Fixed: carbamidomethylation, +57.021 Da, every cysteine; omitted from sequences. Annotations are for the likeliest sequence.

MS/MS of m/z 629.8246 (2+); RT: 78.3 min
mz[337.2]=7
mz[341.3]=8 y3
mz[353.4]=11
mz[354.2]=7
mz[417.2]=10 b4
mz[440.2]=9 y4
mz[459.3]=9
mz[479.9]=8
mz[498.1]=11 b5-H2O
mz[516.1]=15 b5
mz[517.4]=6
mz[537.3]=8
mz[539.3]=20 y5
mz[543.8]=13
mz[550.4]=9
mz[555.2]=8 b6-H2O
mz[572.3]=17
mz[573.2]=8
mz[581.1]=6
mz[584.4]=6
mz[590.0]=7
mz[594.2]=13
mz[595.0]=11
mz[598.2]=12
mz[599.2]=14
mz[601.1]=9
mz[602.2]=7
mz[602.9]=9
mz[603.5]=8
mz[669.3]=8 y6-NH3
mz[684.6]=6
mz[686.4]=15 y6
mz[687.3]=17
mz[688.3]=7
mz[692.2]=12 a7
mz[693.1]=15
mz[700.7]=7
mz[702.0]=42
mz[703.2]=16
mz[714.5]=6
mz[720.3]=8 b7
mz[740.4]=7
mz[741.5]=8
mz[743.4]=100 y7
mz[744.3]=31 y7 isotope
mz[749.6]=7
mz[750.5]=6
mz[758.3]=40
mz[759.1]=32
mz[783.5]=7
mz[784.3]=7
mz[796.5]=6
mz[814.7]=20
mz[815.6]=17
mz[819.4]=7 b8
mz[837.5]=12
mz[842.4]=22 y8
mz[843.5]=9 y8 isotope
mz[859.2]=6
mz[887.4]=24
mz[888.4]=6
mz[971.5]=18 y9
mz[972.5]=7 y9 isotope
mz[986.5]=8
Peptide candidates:
- TGEEVGFVVDAK(+8) 0.99
PTMs: a heavy SILAC label on K12; Elemental formula: C49[13C]6H87N11[15N]2O20; Theoretical neutral mass: 1257.6332 Da; Error: +1.1 ppm; Source protein: Filamin-B (FLNB, O75369); Species: Homo sapiens; Neutral mass: 1257.635 Da; Order not shown by the fragments: T1-E3, D10-K12

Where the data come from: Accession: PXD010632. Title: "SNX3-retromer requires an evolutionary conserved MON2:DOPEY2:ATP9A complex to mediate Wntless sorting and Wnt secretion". Origin (species): Homo sapiens. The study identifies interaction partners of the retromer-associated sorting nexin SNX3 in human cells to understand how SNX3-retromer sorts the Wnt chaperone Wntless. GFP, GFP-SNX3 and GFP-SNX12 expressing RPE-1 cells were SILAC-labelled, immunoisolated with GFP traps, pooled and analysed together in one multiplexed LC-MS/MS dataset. Conditions of this sample: strain: RPE-1; material: cell lysate; extract: GFP nanotrap immunoprecipitation; silac channels: GFP (light), GFP-SNX3 (medium), GFP-SNX12 (heavy). Protein digestion was performed with trypsin. Acquisition: CID on LTQ Orbitrap Velos. Fragment m/z values are accurate only to about 0.5.